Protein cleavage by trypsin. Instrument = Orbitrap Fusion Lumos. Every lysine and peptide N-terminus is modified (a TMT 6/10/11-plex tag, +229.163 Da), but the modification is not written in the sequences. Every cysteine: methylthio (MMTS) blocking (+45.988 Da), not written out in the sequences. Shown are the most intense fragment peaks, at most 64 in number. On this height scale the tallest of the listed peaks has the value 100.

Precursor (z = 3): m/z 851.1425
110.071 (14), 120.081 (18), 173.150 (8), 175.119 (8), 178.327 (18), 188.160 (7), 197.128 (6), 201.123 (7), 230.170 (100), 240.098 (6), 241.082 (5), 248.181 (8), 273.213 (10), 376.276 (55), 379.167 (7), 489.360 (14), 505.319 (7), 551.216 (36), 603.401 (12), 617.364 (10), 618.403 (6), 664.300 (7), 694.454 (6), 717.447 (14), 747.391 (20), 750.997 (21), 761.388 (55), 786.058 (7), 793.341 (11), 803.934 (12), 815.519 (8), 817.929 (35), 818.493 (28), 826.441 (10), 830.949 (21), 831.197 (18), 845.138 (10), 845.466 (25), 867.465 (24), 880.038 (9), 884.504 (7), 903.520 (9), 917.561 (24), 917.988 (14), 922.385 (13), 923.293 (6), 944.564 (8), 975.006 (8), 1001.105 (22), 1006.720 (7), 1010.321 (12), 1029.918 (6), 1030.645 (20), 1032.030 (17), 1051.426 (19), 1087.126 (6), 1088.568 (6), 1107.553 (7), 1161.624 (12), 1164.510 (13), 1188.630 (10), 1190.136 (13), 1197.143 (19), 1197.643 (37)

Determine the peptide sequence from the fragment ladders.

Neutral mass 2550.406 Da (precursor m/z 851.1425, 3+).

y-ion series, C-terminus onward, starting at 19.018 (water plus a proton):
y1 376.276: +357.258 = K(+229.16)
y2 489.360: +113.084 = L/I
y3 603.401: +114.041 = N
y4 717.447: +114.046 = N
y5 818.493: +101.046 = T
y6 917.561: +99.068 = V
y7 1030.645: +113.084 = L/I
From the final y ion to the full peptide (MH+): 1520.77 = residues left unassigned

b series, read from the N-terminus, starting from a proton (1.007):
b1 379.167: +378.160 = C(+45.99) with the terminal +229.16
b3 551.216: +172.049 = maybe D + G; order not shown
b4 664.300: +113.084 = L/I
b5 793.341: +129.041 = E
b6 922.385: +129.044 = E
b7 1051.426: +129.041 = E
b8 1164.510: +113.084 = L/I

Across the two ladders, b 1164.510 to the complement of y 1030.645: 357.27 = K(+229.16)

That gives C[172.049 Da]LEEELKLVTNNLK; these steps do not settle the rest. L = Leu or Ile.

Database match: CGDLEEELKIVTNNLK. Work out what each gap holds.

The gap of 172.049 is GD, calculated 172.048.
Peptide mass: 2550.401 Da (calculated).

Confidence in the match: 0.99
Peak assignments:
m/z 201.12: internal-VT
m/z 230.17: intact tag
m/z 376.28: y1
m/z 379.17: b1
m/z 489.36: y2
m/z 551.22: b3
m/z 603.40: y3
m/z 664.30: b4
m/z 694.45: y8^2+
m/z 717.45: y4
m/z 751.00: y9^2+
m/z 761.39: b9^2+
m/z 793.34: b5
m/z 815.52: y10^2+
m/z 817.93: b10^2+
m/z 818.49: y5
m/z 845.14: p-18^3+
m/z 845.47: p-17^3+
m/z 867.47: b11^2+
m/z 880.04: y11^2+
m/z 917.56: y6
m/z 917.99: b12^2+
m/z 922.39: b6
m/z 944.56: y12^2+
m/z 975.01: b13^2+
m/z 1001.11: y13^2+
m/z 1030.65: y7
m/z 1032.03: b14^2+
m/z 1051.43: b7
m/z 1087.13: y15^2+
m/z 1088.57: b15^2+
m/z 1164.51: b8